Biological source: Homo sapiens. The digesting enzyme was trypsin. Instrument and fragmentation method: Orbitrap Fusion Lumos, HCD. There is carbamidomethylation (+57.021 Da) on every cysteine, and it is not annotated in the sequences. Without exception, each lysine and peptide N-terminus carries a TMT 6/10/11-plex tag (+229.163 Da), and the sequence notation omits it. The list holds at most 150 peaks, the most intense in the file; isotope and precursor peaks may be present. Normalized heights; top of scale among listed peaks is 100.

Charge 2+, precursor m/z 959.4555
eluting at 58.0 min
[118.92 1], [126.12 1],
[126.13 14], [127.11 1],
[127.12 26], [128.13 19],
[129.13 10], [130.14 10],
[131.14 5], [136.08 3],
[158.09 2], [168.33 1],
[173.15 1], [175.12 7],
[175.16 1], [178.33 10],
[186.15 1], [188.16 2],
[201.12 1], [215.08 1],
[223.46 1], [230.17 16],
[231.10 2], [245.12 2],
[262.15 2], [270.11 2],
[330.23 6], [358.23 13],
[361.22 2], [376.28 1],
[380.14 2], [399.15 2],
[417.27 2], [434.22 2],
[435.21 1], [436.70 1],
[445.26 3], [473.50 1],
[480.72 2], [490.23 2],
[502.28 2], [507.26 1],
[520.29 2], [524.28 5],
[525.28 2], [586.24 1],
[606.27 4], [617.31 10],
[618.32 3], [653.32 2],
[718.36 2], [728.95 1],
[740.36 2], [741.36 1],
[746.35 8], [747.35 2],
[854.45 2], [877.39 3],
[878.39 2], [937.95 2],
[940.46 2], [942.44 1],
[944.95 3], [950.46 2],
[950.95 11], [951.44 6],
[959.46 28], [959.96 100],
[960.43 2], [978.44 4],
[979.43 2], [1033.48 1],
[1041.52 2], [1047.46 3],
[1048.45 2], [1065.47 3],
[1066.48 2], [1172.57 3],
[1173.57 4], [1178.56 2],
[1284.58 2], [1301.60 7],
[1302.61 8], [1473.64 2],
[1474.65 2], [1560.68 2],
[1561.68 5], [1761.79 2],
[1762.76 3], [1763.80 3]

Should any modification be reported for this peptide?
The answer is no.

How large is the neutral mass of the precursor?
Neutral mass: 1916.896 Da; formula: (m/z − 1.00728) × 2.

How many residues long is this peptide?
Peptide length = 15 residues.

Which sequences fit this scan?
QSGDEMTSLSEYVSR
Probability: 99%

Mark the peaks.
126.12 = reporter; 126.13 = reporter; 127.12 = reporter; 128.13 = reporter; 129.13 = reporter; 130.14 = reporter; 131.14 = reporter; 136.08 = immonium Y; 158.09 = y(1)-NH3; 175.12 = y(1); 201.12 = int(SL); 230.17 = tag ion; 245.12 = y(2)-NH3; 262.15 = y(2); 330.23 = a(1); 358.23 = b(1); 361.22 = y(3); 380.14 = int(SEY); 417.27 = a(2); 445.26 = b(2); 502.28 = b(3); 507.26 = y(4)-NH3; 524.28 = y(4); 525.28 = y(4) 13C; 617.31 = b(4); 618.32 = b(4) 13C; 653.32 = y(5); 718.36 = a(5); 740.36 = y(6); 741.36 = y(6) 13C; 746.35 = b(5); 747.35 = b(5) 13C; 877.39 = b(6); 878.39 = b(6) 13C; 940.46 = y(8); 950.46 = p-H2O^2; 950.95 = p-NH3^2; 959.46 = p^2; 978.44 = b(7); 979.43 = b(7) 13C; 1041.52 = y(9); 1047.46 = b(8)-H2O; 1048.45 = b(8)-NH3; 1065.47 = b(8); 1066.48 = b(8) 13C; 1172.57 = y(10); 1178.56 = b(9); 1284.58 = y(11)-NH3; 1301.60 = y(11); 1302.61 = y(11) 13C; 1473.64 = y(13); 1474.65 = y(13) 13C; 1560.68 = y(14)